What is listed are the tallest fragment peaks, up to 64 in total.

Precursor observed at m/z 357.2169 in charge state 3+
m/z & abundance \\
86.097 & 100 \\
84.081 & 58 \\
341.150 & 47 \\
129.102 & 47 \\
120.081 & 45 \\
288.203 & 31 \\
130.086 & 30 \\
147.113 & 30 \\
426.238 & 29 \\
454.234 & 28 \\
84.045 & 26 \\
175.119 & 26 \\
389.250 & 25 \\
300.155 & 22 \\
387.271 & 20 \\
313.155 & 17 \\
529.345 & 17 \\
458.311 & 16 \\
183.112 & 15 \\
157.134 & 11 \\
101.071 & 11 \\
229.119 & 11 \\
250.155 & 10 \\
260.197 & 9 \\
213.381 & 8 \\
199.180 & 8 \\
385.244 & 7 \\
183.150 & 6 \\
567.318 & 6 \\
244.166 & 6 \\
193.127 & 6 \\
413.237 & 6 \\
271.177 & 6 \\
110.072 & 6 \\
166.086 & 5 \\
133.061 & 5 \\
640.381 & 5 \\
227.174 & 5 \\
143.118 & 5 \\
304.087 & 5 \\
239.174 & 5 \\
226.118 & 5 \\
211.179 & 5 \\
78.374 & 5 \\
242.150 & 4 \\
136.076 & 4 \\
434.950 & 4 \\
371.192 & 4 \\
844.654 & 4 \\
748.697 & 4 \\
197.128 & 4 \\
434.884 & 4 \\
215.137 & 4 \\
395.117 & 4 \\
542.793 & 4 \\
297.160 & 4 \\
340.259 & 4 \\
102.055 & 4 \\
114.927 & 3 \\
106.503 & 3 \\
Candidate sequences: {"LDAIQAAVLR": "99%"}
Mods: none | Explained intensity: 36% | Cleavages seen: 8 of 9 | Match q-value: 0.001
What each peak is:
mz,ion
86.097,L/I immonium
288.203,y2
84.045,Q-NH3 immonium
175.119,y1
300.155,b3
387.271,y3
529.345,y5
458.311,y4
101.071,Q immonium
229.119,b2
385.244,a4
413.237,b4
271.177,y2-NH3
640.381,y6-NH3
242.150,internal-AAV

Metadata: Sample from Maribacter sp. MAR_2009_72. Conditions of this sample: strain: MAR_2009_72 (DSM 29384); material: cells; medium: HaHa_100V with 0.3 g/L casamino acids; treatment: galactose; dose: 2 g/L; time: harvest at OD600 0.25. The proteins underwent trypsin digestion. How were the spectra acquired? On Q Exactive HF, using HCD.